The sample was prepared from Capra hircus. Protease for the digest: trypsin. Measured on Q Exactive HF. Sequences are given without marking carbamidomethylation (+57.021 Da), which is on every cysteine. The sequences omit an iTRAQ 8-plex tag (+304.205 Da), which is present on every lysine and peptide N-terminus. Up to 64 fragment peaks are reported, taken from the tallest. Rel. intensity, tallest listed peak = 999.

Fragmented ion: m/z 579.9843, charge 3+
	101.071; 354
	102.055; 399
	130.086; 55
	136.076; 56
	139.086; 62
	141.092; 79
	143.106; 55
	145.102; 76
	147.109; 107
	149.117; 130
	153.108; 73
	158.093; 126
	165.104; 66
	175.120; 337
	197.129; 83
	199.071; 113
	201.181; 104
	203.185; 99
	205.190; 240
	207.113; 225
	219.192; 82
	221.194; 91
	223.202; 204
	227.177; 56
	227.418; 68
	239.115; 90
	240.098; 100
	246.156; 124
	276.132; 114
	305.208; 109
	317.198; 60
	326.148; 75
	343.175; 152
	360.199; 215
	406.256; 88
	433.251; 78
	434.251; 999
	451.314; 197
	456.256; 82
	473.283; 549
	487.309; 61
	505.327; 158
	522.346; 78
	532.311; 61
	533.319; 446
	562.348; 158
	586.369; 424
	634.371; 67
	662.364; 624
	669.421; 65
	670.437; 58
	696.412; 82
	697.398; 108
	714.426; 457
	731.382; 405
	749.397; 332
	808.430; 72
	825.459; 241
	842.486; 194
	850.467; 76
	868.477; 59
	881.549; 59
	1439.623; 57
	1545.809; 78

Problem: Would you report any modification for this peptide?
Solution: No, there is none to report.

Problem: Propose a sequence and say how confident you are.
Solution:
1) EVESFQQLLNAR (near certain, 99%)

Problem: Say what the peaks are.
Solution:
101.071	imm Q
102.055	imm E
158.093	y1-NH3
175.120	y1
227.177	int. LL
246.156	y2
276.132	int. FQ
343.175	y3-NH3
360.199	y3
406.256	a1
434.251	b1
456.256	y4-NH3
473.283	y4
505.327	a2
533.319	b2
586.369	y5
634.371	a3
662.364	b3
697.398	y6-NH3
714.426	y6
731.382	b4-H2O
749.397	b4
825.459	y7-NH3
842.486	y7
1545.809	b11-H2O

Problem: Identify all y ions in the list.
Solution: y1, y2, y3, y4, y5, y6 and y7.

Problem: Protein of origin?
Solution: Vacuolar protein sorting-associated protein 52 homolog (VPS52, A0A452FTT3), residues 588 to 599 (shared; other genes: 2).

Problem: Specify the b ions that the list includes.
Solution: b1, b2, b3 and b4.

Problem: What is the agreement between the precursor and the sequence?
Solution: We calculate m/z 579.9861, so the error is -3.1 ppm.